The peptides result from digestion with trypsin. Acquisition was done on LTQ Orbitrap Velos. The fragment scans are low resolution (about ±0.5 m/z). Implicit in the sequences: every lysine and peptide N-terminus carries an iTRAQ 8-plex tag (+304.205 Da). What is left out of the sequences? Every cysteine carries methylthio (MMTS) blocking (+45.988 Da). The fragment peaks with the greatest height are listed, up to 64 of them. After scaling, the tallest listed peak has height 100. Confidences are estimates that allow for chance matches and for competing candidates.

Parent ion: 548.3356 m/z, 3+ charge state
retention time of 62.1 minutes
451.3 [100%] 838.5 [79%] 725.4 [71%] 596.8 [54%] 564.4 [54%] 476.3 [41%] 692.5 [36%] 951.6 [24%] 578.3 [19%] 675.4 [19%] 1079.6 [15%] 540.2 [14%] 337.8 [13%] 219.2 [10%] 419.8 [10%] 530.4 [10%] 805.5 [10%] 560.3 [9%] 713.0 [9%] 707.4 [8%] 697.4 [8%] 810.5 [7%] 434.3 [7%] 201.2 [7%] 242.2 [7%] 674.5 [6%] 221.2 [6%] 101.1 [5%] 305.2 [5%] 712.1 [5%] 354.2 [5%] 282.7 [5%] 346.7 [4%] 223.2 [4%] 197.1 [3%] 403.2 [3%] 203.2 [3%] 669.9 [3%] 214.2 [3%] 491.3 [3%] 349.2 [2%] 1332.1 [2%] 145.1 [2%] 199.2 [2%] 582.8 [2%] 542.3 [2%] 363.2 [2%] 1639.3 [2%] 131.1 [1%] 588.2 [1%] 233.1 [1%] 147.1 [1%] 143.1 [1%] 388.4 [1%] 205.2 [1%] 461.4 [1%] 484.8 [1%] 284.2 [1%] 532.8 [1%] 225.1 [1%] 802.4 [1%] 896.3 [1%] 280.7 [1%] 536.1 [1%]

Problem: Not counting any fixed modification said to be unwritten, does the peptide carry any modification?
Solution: The answer is no.

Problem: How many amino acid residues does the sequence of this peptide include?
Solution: The peptide is 9 residues long.

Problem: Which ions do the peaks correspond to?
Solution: 451.3 -> y1 +K, 564.4 -> y2 +I, 282.7 -> y2^2+, 692.5 -> y3 +Q, 346.7 -> y3^2+, 805.5 -> y4 +I, 403.2 -> y4^2+, 491.3 -> b2 +EG, 578.3 -> b3 +S, 725.4 -> b4 +F, 838.5 -> b5 +L, 419.8 -> b5^2+, 951.6 -> b6 +I, 476.3 -> b6^2+, 1079.6 -> b7 +Q, 540.2 -> b7^2+, 596.8 -> b8^2+ +I, 674.5 -> y3-H2O, 675.4 -> y3-NH3, 337.8 -> y3-H2O^2+, 560.3 -> b3-H2O, 707.4 -> b4-H2O, 354.2 -> b4-H2O^2+

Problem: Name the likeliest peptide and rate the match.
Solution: EGSFLIQIK
How sure: very strong, 99%